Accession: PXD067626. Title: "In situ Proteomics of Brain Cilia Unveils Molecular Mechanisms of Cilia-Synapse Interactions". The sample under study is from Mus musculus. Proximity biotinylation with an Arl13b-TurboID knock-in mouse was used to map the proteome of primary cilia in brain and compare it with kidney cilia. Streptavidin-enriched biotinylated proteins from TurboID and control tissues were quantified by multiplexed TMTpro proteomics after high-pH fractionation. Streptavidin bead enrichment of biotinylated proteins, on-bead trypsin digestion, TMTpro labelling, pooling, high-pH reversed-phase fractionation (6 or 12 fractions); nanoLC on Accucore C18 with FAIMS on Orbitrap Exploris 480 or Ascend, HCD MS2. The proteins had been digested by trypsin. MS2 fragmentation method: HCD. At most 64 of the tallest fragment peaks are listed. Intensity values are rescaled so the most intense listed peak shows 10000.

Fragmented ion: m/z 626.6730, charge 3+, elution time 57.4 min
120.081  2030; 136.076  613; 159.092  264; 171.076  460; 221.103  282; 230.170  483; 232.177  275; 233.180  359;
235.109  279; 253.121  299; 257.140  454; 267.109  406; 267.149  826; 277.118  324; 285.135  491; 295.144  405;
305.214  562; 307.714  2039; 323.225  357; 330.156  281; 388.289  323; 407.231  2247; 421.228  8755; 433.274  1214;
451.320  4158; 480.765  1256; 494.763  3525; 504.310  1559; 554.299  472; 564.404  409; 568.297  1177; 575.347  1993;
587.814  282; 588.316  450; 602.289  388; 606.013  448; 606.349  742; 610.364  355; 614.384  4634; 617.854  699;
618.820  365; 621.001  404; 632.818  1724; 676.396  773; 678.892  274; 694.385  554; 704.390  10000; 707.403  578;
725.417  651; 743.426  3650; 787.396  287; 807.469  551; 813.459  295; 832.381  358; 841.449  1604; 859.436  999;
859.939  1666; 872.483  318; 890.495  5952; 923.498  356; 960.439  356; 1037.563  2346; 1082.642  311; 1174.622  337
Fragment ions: {"y1": 451.320, "y2": 614.384, "y3": 743.426, "y4": 890.495, "y5": 1037.563, "y6": 1174.622, "y6(2+)": 587.814, "b1": 433.274, "b2": 504.310, "b3": 575.347, "b4": 704.390, "b5": 841.449, "b5(2+)": 421.228, "b6(2+)": 494.763, "b7(2+)": 568.297, "b8(2+)": 632.818, "y3-H2O": 725.417, "y4-H2O": 872.483, "a4": 676.396, "a5": 813.459, "prec-NH3(3+)": 621.001, "int(HF-CO)": 257.140, "int(EH)": 267.109, "int(FF-CO)": 267.149, "int(FE)": 277.118, "int(HF)": 285.135, "int(FF)": 295.144, "imm F": 120.081, "imm Y": 136.076, "whole tag": 305.214}
Sequence: [+304.2071]-QAAEHFFEYK[+304.2071]
Match confidence: secure, 99%
Formula: C76[13C]14H130N16[15N]4O23; Calculated monoisotopic mass: 1876.9969 Da; Explained intensity: 76%; Bonds covered: 9 of 9; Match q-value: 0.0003; Organism: Mus musculus; Neutral mass: 1876.997 Da; Order taken from the database: none